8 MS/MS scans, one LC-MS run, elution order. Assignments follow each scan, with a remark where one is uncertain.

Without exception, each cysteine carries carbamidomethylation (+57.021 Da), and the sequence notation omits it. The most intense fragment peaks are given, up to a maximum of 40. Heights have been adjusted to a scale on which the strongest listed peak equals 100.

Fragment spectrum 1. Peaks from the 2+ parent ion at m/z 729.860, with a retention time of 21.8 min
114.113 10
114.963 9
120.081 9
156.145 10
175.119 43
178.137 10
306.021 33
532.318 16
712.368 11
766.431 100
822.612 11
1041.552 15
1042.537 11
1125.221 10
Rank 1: ETDAFQPHKQTR isolated at M+1
P(correct): 85%
Close rivals: n/a
Matched peaks:
| m/z | ion |
|---|---|
| 120.081 | immonium F |
| 175.119 | y1 |
| 532.318 | y4 |
| 766.431 | y6 |
| 1041.552 | y8 |

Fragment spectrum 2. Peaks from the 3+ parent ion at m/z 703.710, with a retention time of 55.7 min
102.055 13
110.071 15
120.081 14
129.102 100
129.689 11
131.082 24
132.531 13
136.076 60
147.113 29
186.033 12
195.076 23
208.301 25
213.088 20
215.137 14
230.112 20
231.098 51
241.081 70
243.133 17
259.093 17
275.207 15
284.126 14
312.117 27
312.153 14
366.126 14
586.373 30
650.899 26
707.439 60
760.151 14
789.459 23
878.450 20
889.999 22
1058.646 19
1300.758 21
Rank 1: EEASDYLELDTIKNLVKK isolated at M+1
P(correct): 90%
Close rivals: n/a
Matched peaks:
| m/z | ion |
|---|---|
| 102.055 | a1 |
| 129.102 | y1-H2O |
| 136.076 | immonium Y |
| 147.113 | y1 |
| 215.137 | internal-TI |
| 231.098 | a2 |
| 241.081 | b2-H2O |
| 243.133 | internal-LE |
| 259.093 | b2 |
| 275.207 | y2 |
| 312.117 | b3-H2O |
| 586.373 | y10++ |
| 650.899 | y11++ |
| 707.439 | y12++ |
| 889.999 | y15++ |
| 1058.646 | y9 |

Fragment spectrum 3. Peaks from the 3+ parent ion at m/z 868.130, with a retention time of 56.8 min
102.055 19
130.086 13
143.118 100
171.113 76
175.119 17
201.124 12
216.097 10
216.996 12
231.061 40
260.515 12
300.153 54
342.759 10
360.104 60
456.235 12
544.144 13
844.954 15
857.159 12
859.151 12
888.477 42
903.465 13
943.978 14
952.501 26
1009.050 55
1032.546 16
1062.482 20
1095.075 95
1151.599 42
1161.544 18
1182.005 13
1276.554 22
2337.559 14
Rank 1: GIELGDIQSSIESIKQTQEEIKR isolated at M+1
P(correct): 90%
Close rivals: n/a
Matched peaks:
| m/z | ion |
|---|---|
| 102.055 | immonium E |
| 143.118 | a2 |
| 171.113 | b2 |
| 175.119 | y1 |
| 201.124 | internal-SI |
| 216.097 | internal-QS |
| 300.153 | b3 |
| 844.954 | y14++ |
| 888.477 | y15++ |
| 943.978 | y16-NH3++ |
| 952.501 | y16++ |
| 1009.050 | y17++ |
| 1095.075 | y19++ |
| 1151.599 | y20++ |

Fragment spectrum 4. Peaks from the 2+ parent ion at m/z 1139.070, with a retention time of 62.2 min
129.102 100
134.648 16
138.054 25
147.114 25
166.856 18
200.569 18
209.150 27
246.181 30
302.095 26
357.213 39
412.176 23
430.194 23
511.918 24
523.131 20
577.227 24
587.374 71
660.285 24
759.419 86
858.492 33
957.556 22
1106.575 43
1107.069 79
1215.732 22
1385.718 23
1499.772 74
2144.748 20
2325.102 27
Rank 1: N[Deamidated]GEKM[Oxidation]SINAEEVVVGDLVEVK isolated at M+1
P(correct): 90%
Close rivals: n/a
Matched peaks:
| m/z | ion |
|---|---|
| 129.102 | y1-H2O |
| 147.114 | y1 |
| 246.181 | y2 |
| 302.095 | b3 |
| 357.213 | y3-H2O |
| 412.176 | b4-H2O |
| 430.194 | b4 |
| 577.227 | b5 |
| 587.374 | y5 |
| 660.285 | b12++ |
| 759.419 | y7 |
| 858.492 | y8 |
| 957.556 | y9 |
| 1106.575 | p-CH4SO++ |
| 1107.069 | p-CH4SO++ isotope |
| 1499.772 | y14 |

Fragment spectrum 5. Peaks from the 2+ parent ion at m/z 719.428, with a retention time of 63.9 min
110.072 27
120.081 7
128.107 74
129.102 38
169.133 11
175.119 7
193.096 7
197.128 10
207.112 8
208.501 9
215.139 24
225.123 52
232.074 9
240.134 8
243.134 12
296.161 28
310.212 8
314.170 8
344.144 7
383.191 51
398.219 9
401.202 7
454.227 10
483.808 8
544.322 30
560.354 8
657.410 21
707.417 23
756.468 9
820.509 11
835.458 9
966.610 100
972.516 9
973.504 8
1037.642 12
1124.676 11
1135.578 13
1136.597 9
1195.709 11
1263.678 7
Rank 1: [Acetyl]-LSASAPLVIHFLK
P(correct): 85%
Close rivals: n/a
Matched peaks:
| m/z | ion |
|---|---|
| 110.072 | immonium H |
| 120.081 | immonium F |
| 128.107 | a1 |
| 129.102 | y1-H2O |
| 215.139 | a2 |
| 225.123 | b2-H2O |
| 243.134 | b2 |
| 296.161 | b3-H2O |
| 310.212 | internal-PLV |
| 314.170 | b3 |
| 383.191 | b4-H2O |
| 398.219 | internal-IHF |
| 401.202 | b4 |
| 454.227 | b5-H2O |
| 483.808 | y8++ |
| 544.322 | y4 |
| 560.354 | internal-PLVIH |
| 657.410 | y5 |
| 707.417 | internal-PLVIHF |
| 756.468 | y6 |
| 966.610 | y8 |
| 1037.642 | y9 |
| 1124.676 | y10 |
| 1195.709 | y11 |

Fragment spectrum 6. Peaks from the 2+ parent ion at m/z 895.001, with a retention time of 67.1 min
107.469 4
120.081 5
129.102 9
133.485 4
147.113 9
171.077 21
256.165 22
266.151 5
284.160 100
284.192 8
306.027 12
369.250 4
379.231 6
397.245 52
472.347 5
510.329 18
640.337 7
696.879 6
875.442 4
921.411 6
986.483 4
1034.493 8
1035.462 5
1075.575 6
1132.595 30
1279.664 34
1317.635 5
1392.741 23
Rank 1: [Acetyl]-AGLILFGNDDKMLLVK
P(correct): 90%
Close rivals: n/a
Matched peaks:
| m/z | ion |
|---|---|
| 120.081 | immonium F |
| 129.102 | y1-H2O |
| 147.113 | y1 |
| 171.077 | b2 |
| 256.165 | a3 |
| 266.151 | b3-H2O |
| 284.160 | b3 |
| 369.250 | a4 |
| 379.231 | b4-H2O |
| 397.245 | b4 |
| 472.347 | y4 |
| 510.329 | b5 |
| 640.337 | y11++ |
| 696.879 | y12++ |
| 1075.575 | y9 |
| 1132.595 | y10 |
| 1279.664 | y11 |
| 1317.635 | b12 |
| 1392.741 | y12 |

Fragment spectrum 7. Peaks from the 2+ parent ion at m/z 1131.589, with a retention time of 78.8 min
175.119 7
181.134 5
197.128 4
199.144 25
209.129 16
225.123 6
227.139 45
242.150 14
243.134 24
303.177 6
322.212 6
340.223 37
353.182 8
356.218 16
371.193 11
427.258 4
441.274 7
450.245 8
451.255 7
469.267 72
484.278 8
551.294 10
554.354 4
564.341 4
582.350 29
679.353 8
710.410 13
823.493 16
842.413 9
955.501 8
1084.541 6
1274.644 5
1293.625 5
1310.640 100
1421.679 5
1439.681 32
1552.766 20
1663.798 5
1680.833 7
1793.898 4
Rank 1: [Acetyl]-ALLELQLEPEELYQTFQR
P(correct): 85%
Close rivals: n/a
Matched peaks:
| m/z | ion |
|---|---|
| 175.119 | y1 |
| 199.144 | a2 |
| 209.129 | b2-H2O |
| 225.123 | internal-LE-H2O |
| 227.139 | b2 |
| 242.150 | internal-LQ |
| 243.134 | internal-LE |
| 303.177 | y2 |
| 322.212 | b3-H2O |
| 340.223 | b3 |
| 353.182 | internal-ELQ-H2O |
| 356.218 | internal-LLE |
| 371.193 | internal-ELQ |
| 441.274 | a4 |
| 450.245 | y3 |
| 451.255 | b4-H2O |
| 469.267 | b4 |
| 484.278 | internal-LELQ |
| 551.294 | y4 |
| 554.354 | a5 |
| 564.341 | b5-H2O |
| 582.350 | b5 |
| 679.353 | y5 |
| 710.410 | b6 |
| 823.493 | b7 |
| 842.413 | y6 |
| 955.501 | y7 |
| 1084.541 | y8 |
| 1310.640 | y10 |
| 1421.679 | y11-H2O |
| 1439.681 | y11 |
| 1552.766 | y12 |
| 1663.798 | y13-NH3 |
| 1680.833 | y13 |
| 1793.898 | y14 |

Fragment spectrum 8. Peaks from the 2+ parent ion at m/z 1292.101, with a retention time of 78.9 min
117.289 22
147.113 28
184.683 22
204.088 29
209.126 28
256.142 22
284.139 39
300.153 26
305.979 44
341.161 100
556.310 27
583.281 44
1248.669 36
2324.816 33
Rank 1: [Delta:H(2)C(2)]-AWGLEMNCDTNPLEAGLEYFVK
P(correct): 40%
Close rivals: n/a
Matched peaks:
| m/z | ion |
|---|---|
| 147.113 | y1 |
| 256.142 | a2 |
| 284.139 | b2 |
| 300.153 | internal-GLE |
| 341.161 | b3 |
| 556.310 | y4 |
| 583.281 | b5 |
| 1248.669 | y11-NH3 |

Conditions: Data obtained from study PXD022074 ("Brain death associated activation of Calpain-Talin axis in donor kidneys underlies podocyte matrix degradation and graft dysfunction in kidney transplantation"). The sample was taken from Homo sapiens. Recorded for this sample: run type: fraction series; material: kidney cortex biopsy, pooled; fraction: gel slice 08. Proteolysis was carried out with trypsin. Tandem mass spectra were obtained on Q Exactive HF.